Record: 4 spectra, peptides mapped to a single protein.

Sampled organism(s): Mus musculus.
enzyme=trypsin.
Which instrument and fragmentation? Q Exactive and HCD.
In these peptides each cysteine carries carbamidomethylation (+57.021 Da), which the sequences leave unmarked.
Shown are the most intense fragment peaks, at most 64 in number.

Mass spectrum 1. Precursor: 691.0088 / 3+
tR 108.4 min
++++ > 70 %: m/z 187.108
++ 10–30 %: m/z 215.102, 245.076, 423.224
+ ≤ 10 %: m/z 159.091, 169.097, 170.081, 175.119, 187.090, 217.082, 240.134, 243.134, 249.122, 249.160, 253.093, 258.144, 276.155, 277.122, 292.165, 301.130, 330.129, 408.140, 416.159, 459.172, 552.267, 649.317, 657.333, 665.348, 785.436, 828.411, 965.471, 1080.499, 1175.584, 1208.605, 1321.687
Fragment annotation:
* 276.155 = y2 +EK
* 423.224 = y3 +F
* 552.267 = y4 +E
* 665.348 = y5 +L
* 828.411 = y6 +Y
* 965.471 = y7 +H
* 1080.499 = y8 +D
* 1208.605 = y9 +K
* 1321.687 = y10 +L
* 215.102 = b2 +DV
* 330.129 = b3 +D
* 459.172 = b4 +E
* 258.144 = y2-H2O
* 187.108 = a2
* 217.082 = internal DE-CO
* 243.134 = internal LE
* 245.076 = internal DE
* 253.093 = internal DH
* 292.165 = internal YK
* 301.130 = internal HY
* 408.140 = internal DEY
* 416.159 = internal DHY
Call: DVDEYKLKDHYLEFEK (confident, 99%)

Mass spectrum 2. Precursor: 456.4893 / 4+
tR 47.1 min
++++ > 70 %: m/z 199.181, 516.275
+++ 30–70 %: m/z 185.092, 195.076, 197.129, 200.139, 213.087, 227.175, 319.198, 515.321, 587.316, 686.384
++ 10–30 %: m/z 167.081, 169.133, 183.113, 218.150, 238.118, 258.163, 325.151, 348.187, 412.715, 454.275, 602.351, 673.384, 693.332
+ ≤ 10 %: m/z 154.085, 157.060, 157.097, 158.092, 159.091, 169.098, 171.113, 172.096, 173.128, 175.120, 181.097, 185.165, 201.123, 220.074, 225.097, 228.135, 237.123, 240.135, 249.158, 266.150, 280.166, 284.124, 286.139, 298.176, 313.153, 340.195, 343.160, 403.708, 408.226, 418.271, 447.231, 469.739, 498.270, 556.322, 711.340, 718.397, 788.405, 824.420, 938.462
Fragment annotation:
* 218.150 = y2 +AK
* 319.198 = y3 +T
* 418.271 = y4 +V
* 515.321 = y5 +P
* 258.163 = y5++
* 602.351 = y6 +S
* 673.384 = y7 +A
* 788.405 = y8 +D
* 711.340 = b7
* 824.420 = b8 +L
* 412.715 = b8++
* 938.462 = b9 +N
* 469.739 = b9++
* 200.139 = y2-H2O
* 201.123 = y2-NH3
* 249.158 = y5-H2O++
* 693.332 = b7-H2O
* 403.708 = b8-H2O++
* 280.166 = internal PSL-H2O
* 284.124 = internal PDA
* 298.176 = internal PSL
Call: KSHSSPSLNPDASPVTAK (confident, 99%)

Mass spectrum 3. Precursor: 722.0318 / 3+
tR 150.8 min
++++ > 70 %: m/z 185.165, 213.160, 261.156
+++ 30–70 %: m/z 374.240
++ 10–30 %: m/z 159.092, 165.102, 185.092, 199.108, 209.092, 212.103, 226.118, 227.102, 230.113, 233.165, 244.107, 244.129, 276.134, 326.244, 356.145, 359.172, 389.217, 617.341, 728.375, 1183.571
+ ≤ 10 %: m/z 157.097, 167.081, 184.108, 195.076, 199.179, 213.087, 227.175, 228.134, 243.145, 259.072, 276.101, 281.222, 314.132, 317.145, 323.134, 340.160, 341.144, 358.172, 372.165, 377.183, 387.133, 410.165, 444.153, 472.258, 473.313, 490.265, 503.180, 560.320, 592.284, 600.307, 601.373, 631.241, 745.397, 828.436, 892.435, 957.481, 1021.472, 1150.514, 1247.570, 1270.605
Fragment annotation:
* 261.156 = y2 +NK
* 374.240 = y3 +I
* 560.320 = y4 +W
* 617.341 = y5 +G
* 745.397 = y6 +Q
* 892.435 = y7 +M[+15.9949]
* 1021.472 = y8 +E
* 1150.514 = y9 +E
* 1247.570 = y10 +P
* 213.160 = b2 +VL
* 326.244 = b3 +L
* 473.313 = b4 +F
* 601.373 = b5 +Q
* 243.145 = y2-H2O
* 244.129 = y2-NH3
* 600.307 = y5-NH3
* 728.375 = y6-NH3
* 828.436 = y7-CH4SO
* 957.481 = y8-CH4SO
* 1183.571 = y10-CH4SO
* 1270.605 = y11-CH4SO
* 185.165 = a2
* 157.097 = internal SP-CO
* 167.081 = internal SP-H2O
* 185.092 = internal SP
* 199.108 = internal PE-CO
* 199.179 = internal LL-CO
* 209.092 = internal PE-H2O
* 212.103 = internal QT-H2O
* 227.102 = internal PE
* 227.175 = internal LL
* 228.134 = internal IN
* 230.113 = internal QT
* 244.107 = internal GW
* 276.101 = internal M[+15.9949]Q
* 276.134 = internal FQ
* 314.132 = internal SPE
* 317.145 = internal TQS
* 340.160 = internal QTQ-H2O
* 356.145 = internal PEE
* 358.172 = internal QTQ
* 359.172 = internal FQT-H2O
* 372.165 = internal QGW
* 377.183 = internal FQT
* 389.217 = internal LFQ
* 490.265 = internal LFQT
* 503.180 = internal PEEM[+15.9949]
* 631.241 = internal PEEM[+15.9949]Q
* 159.092 = imm. W
Call: VLLFQTQSPEEM[+15.9949]QGWINK (confident, 99%)

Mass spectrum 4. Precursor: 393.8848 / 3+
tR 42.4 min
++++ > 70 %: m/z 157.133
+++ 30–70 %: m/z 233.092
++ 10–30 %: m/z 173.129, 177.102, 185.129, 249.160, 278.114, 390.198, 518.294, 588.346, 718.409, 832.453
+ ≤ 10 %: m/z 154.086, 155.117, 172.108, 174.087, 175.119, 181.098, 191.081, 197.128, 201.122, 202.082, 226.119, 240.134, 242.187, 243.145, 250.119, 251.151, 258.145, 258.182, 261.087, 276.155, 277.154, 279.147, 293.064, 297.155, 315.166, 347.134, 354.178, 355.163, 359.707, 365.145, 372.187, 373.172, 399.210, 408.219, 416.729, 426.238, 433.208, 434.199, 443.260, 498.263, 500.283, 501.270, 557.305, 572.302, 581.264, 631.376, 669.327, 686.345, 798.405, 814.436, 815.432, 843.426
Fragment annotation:
* 276.155 = y2 +EK
* 390.198 = y3 +N
* 518.294 = y4 +K
* 631.376 = y5 +I
* 718.409 = y6 +S
* 359.707 = y6++
* 832.453 = y7 +N
* 416.729 = y7++
* 498.263 = y8++ +Y
* 185.129 = b2 +AL
* 258.145 = y2-H2O
* 372.187 = y3-H2O
* 373.172 = y3-NH3
* 500.283 = y4-H2O
* 501.270 = y4-NH3
* 814.436 = y7-H2O
* 815.432 = y7-NH3
* 408.219 = y7-NH3++
* 157.133 = a2
* 173.129 = internal SI-CO
* 174.087 = internal NS-CO
* 201.122 = internal SI
* 202.082 = internal NS
* 242.187 = internal IK
* 243.145 = internal KN
* 249.160 = internal LY-CO
* 250.119 = internal YN-CO
* 277.154 = internal LY
* 278.114 = internal YN
* 297.155 = internal NSI-H2O
* 315.166 = internal NSI
* 347.134 = internal YNS-H2O
* 365.145 = internal YNS
* 443.260 = internal NSIK
Call: ALYNSIKNEK (confident, 99%)

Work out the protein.
PH and SEC7 domain-containing protein 3 (Psd3, Q2PFD7).

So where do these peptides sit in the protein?
ALYNSIKNEK (715-724), VLLFQTQSPEEMQGWINK (864-881), DVDEYKLKDHYLEFEK (952-967), KSHSSPSLNPDASPVTAK (997-1014).

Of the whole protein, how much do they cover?
Covered: 62 of 1037 residues = 6%.